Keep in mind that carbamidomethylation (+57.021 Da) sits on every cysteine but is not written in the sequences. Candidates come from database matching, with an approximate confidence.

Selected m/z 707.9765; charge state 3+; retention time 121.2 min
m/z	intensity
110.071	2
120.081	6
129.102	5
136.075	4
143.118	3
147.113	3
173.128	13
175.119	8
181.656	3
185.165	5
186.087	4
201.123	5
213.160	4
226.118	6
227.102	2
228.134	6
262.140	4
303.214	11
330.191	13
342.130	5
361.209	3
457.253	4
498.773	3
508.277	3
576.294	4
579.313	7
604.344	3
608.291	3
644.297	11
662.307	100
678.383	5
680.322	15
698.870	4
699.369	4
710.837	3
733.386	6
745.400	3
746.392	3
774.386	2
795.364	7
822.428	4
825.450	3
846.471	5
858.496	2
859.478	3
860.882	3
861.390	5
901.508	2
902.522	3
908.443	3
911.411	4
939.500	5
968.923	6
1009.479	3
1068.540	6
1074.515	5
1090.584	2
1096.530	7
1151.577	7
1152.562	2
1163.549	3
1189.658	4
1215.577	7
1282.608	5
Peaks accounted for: 175.119 = y1 +R; 303.214 = y2 +K; 795.364 = y6; 908.443 = y7 +I; 1096.530 = y9 +ST; 1282.608 = y10 +W; 860.882 = y14^2+; 911.411 = y15^2+ +T; 968.923 = y16^2+ +D; 186.087 = b2 +AN; 110.071 = H immonium; 120.081 = F immonium; 861.390 = y14^2+ iso1
Match: ANDTDDAHWSTIDDFDKR (0.99)
Mods: none
Molecular formula: C89H128N26O35
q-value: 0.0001
From protein: Antitoxin ParD2 (parD2, P9WJ75)
Location: 48-65
Protein's organism: Mycobacterium tuberculosis
Neutral mass: 2120.908 Da
Probably co-isolated: TVM[Oxidation]ENFVAFVDK [z=2] - 147.113 = y1; 201.123 = b2; 262.140 = y2; 361.209 = y3; 508.277 = y4; 579.313 = y5; 678.383 = y6; 825.450 = y7; 939.500 = y8; 1068.540 = y9; 1215.577 = y10

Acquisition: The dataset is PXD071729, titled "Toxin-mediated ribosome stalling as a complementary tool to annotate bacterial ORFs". Biological source: Mycobacterium tuberculosis H37Rv. The peptides come from proteins digested with trypsin. Source instrument: Orbitrap Eclipse.